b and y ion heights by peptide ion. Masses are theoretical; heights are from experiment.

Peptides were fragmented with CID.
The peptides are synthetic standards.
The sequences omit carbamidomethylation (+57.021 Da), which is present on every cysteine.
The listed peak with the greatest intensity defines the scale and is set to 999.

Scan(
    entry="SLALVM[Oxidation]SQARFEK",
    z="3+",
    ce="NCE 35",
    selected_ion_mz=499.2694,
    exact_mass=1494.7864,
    peak_list={147.113: (3, "y1"), 201.123: (147, "b2"), 212.116: (3, "y3++"), 272.160: (64, "b3"), 276.155: (1, "y2"), 290.166: (1, "y4++"), 385.245: (40, "b4"), 389.714: (3, "y6++"), 423.224: (1, "y3"), 484.313: (14, "b5"), 506.748: (16, "y8++"), 537.292: (1, "b10++"), 556.282: (158, "y9++"), 579.325: (1, "y4"), 612.824: (278, "y10++"), 631.348: (3, "b6"), 648.342: (999, "y11++"), 675.348: (4, "b12++"), 704.884: (8, "y12++"), 718.380: (1, "b7"), 778.421: (1, "y6"), 846.439: (1, "b8"), 865.453: (1, "y7"), 917.476: (1, "b9"), 1012.488: (1, "y8"), 1111.556: (1, "y9")}
)

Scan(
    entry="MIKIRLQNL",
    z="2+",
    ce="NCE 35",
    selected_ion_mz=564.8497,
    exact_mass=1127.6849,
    peak_list={245.132: (79, "b2"), 246.145: (61, "y2"), 321.710: (4, "b5++"), 322.198: (4, "y5++"), 373.227: (36, "b3"), 374.203: (18, "y3"), 378.740: (7, "y6++"), 442.787: (999, "y7++"), 486.311: (139, "b4"), 487.287: (48, "y4"), 499.302: (482, "b8++"), 499.329: (482, "y8++"), 642.412: (77, "b5"), 643.389: (333, "y5"), 755.496: (59, "b6"), 756.473: (532, "y6"), 883.555: (141, "b7"), 884.568: (504, "y7"), 997.598: (47, "b8"), 997.652: (47, "y8")}
)

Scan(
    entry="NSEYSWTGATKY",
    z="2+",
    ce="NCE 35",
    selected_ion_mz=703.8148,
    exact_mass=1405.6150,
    peak_list={202.082: (246, "b2"), 310.176: (269, "y2"), 331.125: (709, "b3"), 411.224: (300, "y3"), 457.224: (25, "y8++"), 482.261: (188, "y4"), 494.188: (802, "b4"), 539.282: (611, "y5"), 581.220: (403, "b5"), 603.277: (269, "y10++"), 613.278: (785, "b11++"), 640.330: (587, "y6"), 646.793: (85, "y11++"), 767.299: (530, "b6"), 826.409: (230, "y7"), 868.347: (433, "b7"), 913.441: (824, "y8"), 925.369: (66, "b8"), 996.406: (170, "b9"), 1076.505: (999, "y9"), 1097.453: (483, "b10"), 1205.547: (326, "y10"), 1225.548: (269, "b11")}
)

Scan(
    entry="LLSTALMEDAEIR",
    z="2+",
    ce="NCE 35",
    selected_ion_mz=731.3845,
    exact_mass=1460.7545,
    peak_list={227.175: (31, "b2"), 288.203: (169, "y2"), 314.207: (31, "b3"), 415.255: (12, "b4"), 417.246: (177, "y3"), 432.200: (4, "y7++"), 486.292: (233, "b5"), 488.283: (284, "y4"), 524.261: (13, "y9++"), 574.784: (15, "y10++"), 599.376: (356, "b6"), 603.310: (355, "y5"), 618.300: (178, "y11++"), 674.842: (46, "y12++"), 859.459: (79, "b8"), 863.393: (999, "y7"), 974.486: (103, "b9"), 976.477: (927, "y8"), 1045.523: (111, "b10"), 1047.514: (200, "y9"), 1148.562: (116, "y10"), 1174.566: (127, "b11"), 1235.594: (379, "y11"), 1287.650: (108, "b12"), 1348.678: (2, "y12")}
)

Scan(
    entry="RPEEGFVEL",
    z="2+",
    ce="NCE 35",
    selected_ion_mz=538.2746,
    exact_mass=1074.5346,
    peak_list={254.161: (16, "b2"), 261.145: (120, "y2"), 285.138: (2, "b5++"), 358.672: (13, "b6++"), 360.213: (45, "y3"), 383.204: (13, "b3"), 408.206: (98, "b7++"), 472.727: (999, "b8++"), 512.246: (20, "b4"), 564.303: (5, "y5"), 569.268: (10, "b5"), 693.345: (4, "y6"), 716.336: (146, "b6"), 815.405: (545, "b7"), 822.388: (16, "y7"), 919.441: (1, "y8"), 944.447: (285, "b8")}
)

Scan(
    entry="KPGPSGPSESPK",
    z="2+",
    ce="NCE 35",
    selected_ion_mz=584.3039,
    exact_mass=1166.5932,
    peak_list={226.155: (314, "b2"), 244.166: (186, "y2"), 283.176: (18, "b3"), 322.666: (2, "y6++"), 331.198: (228, "y3"), 351.177: (1, "y7++"), 354.687: (1, "b8++"), 380.229: (7, "b4"), 394.693: (5, "y8++"), 419.209: (2, "b9++"), 443.219: (171, "y9++"), 460.240: (10, "y4"), 462.725: (16, "b10++"), 467.261: (12, "b5"), 471.730: (95, "y10++"), 511.251: (103, "b11++"), 520.256: (999, "y11++"), 524.283: (22, "b6"), 547.272: (8, "y5"), 621.336: (6, "b7"), 644.325: (59, "y6"), 701.346: (89, "y7"), 708.367: (15, "b8"), 788.378: (38, "y8"), 837.410: (327, "b9"), 885.431: (319, "y9"), 924.442: (517, "b10"), 942.453: (755, "y10"), 1021.495: (45, "b11"), 1039.505: (337, "y11")}
)

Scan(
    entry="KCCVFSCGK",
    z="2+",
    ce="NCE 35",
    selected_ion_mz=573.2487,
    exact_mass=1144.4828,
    peak_list={204.134: (43, "y2"), 226.102: (8, "y4++"), 289.133: (58, "b2"), 299.636: (2, "y5++"), 348.154: (5, "b5++"), 349.171: (7, "y6++"), 364.165: (78, "y3"), 429.186: (10, "y7++"), 449.164: (22, "b3"), 451.197: (203, "y4"), 471.685: (21, "b7++"), 500.196: (76, "b8++"), 509.201: (333, "y8++"), 548.232: (83, "b4"), 598.265: (232, "y5"), 695.300: (97, "b5"), 697.334: (150, "y6"), 782.332: (52, "b6"), 857.364: (429, "y7"), 942.363: (69, "b7"), 999.385: (95, "b8"), 1017.395: (999, "y8")}
)

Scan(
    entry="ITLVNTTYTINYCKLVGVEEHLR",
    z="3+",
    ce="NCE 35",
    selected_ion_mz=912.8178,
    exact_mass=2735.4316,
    peak_list={288.203: (4, "y2"), 328.223: (18, "b3"), 342.177: (7, "y5++"), 420.222: (15, "y7++"), 425.262: (18, "y3"), 427.292: (38, "b4"), 469.756: (10, "y8++"), 526.298: (18, "y9++"), 541.334: (28, "b5"), 554.305: (43, "y4"), 590.346: (23, "y10++"), 642.382: (18, "b6"), 670.361: (52, "y11++"), 683.347: (86, "y5"), 743.430: (27, "b7"), 751.893: (28, "y12++"), 782.416: (172, "y6"), 808.914: (104, "y13++"), 839.437: (243, "y7"), 843.432: (31, "b14++"), 865.456: (86, "y14++"), 899.974: (29, "b15++"), 906.493: (2, "b8"), 915.980: (8, "y15++"), 938.505: (74, "y8"), 949.508: (30, "b16++"), 978.019: (13, "b17++"), 997.512: (297, "y16++"), 1007.541: (22, "b9"), 1027.553: (9, "b18++"), 1048.036: (339, "y17++"), 1051.589: (28, "y9"), 1098.560: (311, "y18++"), 1120.625: (17, "b10"), 1155.581: (999, "y19++"), 1156.596: (212, "b20++"), 1179.684: (12, "y10"), 1205.115: (463, "y20++"), 1234.668: (21, "b11"), 1261.657: (351, "y21++"), 1281.667: (28, "b22++"), 1312.181: (30, "y22++"), 1339.715: (21, "y11"), 1397.731: (9, "b12"), 1502.778: (2, "y12"), 1557.762: (3, "b13"), 1616.821: (1, "y13"), 1685.857: (4, "b14"), 1830.953: (1, "y15"), 1898.009: (2, "b16")}
)

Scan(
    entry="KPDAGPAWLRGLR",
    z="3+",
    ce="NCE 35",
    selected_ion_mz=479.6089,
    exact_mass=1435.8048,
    peak_list={144.605: (1, "y2++"), 171.095: (1, "b3++"), 173.116: (51, "y3++"), 175.119: (21, "y1"), 226.155: (49, "b2"), 235.124: (2, "b5++"), 251.166: (1, "y4++"), 288.203: (23, "y2"), 319.169: (1, "b7++"), 341.182: (22, "b3"), 345.224: (12, "y3"), 400.748: (6, "y6++"), 412.208: (16, "b8++"), 412.219: (16, "b4"), 436.267: (5, "y7++"), 468.751: (16, "b9++"), 469.241: (16, "b5"), 484.793: (14, "y8++"), 501.326: (2, "y4"), 513.304: (63, "y9++"), 546.801: (5, "b10++"), 548.822: (248, "y10++"), 566.293: (4, "b6"), 575.312: (26, "b11++"), 606.336: (184, "y11++"), 614.410: (5, "y5"), 631.854: (18, "b12++"), 637.330: (10, "b7"), 654.862: (999, "y12++"), 800.489: (3, "y6"), 823.410: (3, "b8"), 871.526: (1, "y7"), 936.494: (1, "b9"), 968.579: (1, "y8")}
)

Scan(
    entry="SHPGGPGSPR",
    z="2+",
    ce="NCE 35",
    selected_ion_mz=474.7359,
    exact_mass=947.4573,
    peak_list={175.119: (16, "y1"), 225.098: (487, "b2"), 257.143: (2, "y5++"), 267.127: (2, "b6++"), 272.172: (12, "y2"), 314.164: (4, "y7++"), 322.151: (11, "b3"), 359.204: (9, "y3"), 362.690: (119, "y8++"), 379.172: (12, "b4"), 387.680: (6, "b9++"), 416.225: (6, "y4"), 431.220: (34, "y9++"), 436.194: (23, "b5"), 513.278: (14, "y5"), 533.247: (6, "b6"), 570.299: (18, "y6"), 590.268: (9, "b7"), 627.321: (28, "y7"), 677.300: (9, "b8"), 724.374: (999, "y8"), 774.353: (6, "b9"), 861.433: (1, "y9")}
)

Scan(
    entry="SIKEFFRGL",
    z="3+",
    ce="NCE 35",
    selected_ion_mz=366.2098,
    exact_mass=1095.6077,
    peak_list={132.102: (4, "y1"), 165.113: (1, "b3++"), 173.116: (262, "y3++"), 189.123: (8, "y2"), 201.123: (87, "b2"), 229.634: (13, "b4++"), 246.650: (36, "y4++"), 303.168: (23, "b5++"), 320.184: (29, "y5++"), 329.218: (2, "b3"), 345.224: (102, "y3"), 384.706: (1, "y6++"), 448.753: (999, "y7++"), 454.753: (31, "b7++"), 458.261: (18, "b4"), 483.264: (34, "b8++"), 492.293: (144, "y4"), 505.295: (66, "y8++"), 605.329: (24, "b5"), 639.361: (12, "y5"), 752.398: (1, "b6"), 768.404: (15, "y6")}
)

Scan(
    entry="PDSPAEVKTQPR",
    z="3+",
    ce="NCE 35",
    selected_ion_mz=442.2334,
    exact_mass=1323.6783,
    peak_list={175.119: (9, "y1"), 200.619: (1, "y3++"), 213.087: (190, "b2"), 251.143: (17, "y4++"), 272.172: (83, "y2"), 300.119: (96, "b3"), 315.190: (102, "y5++"), 397.172: (32, "b4"), 400.230: (75, "y3"), 412.711: (10, "b8++"), 429.246: (24, "y7++"), 463.235: (10, "b9++"), 464.764: (59, "y8++"), 468.209: (33, "b5"), 501.278: (548, "y4"), 513.291: (299, "y9++"), 527.264: (8, "b10++"), 556.807: (847, "y10++"), 575.791: (3, "b11++"), 597.251: (276, "b6"), 614.320: (999, "y11++"), 629.373: (136, "y5"), 696.320: (74, "b7"), 728.441: (52, "y6"), 824.415: (15, "b8"), 857.484: (23, "y7"), 925.463: (1, "b9"), 928.521: (8, "y8"), 1025.574: (2, "y9"), 1053.521: (1, "b10")}
)

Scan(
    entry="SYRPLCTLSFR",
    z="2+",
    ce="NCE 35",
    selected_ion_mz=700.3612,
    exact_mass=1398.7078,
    peak_list={251.103: (29, "b2"), 309.174: (3, "b5++"), 312.179: (4, "y5++"), 322.187: (22, "y2"), 389.189: (16, "b6++"), 392.195: (36, "y6++"), 407.204: (251, "b3"), 409.219: (41, "y3"), 496.255: (17, "b8++"), 497.263: (59, "y8++"), 504.257: (15, "b4"), 522.303: (42, "y4"), 539.771: (19, "b9++"), 575.313: (88, "y9++"), 613.305: (16, "b10++"), 617.341: (50, "b5"), 623.351: (81, "y5"), 656.845: (17, "y10++"), 777.371: (39, "b6"), 783.382: (81, "y6"), 878.419: (51, "b7"), 896.466: (37, "y7"), 991.503: (131, "b8"), 993.519: (999, "y8"), 1078.535: (109, "b9"), 1149.620: (10, "y9"), 1225.603: (140, "b10")}
)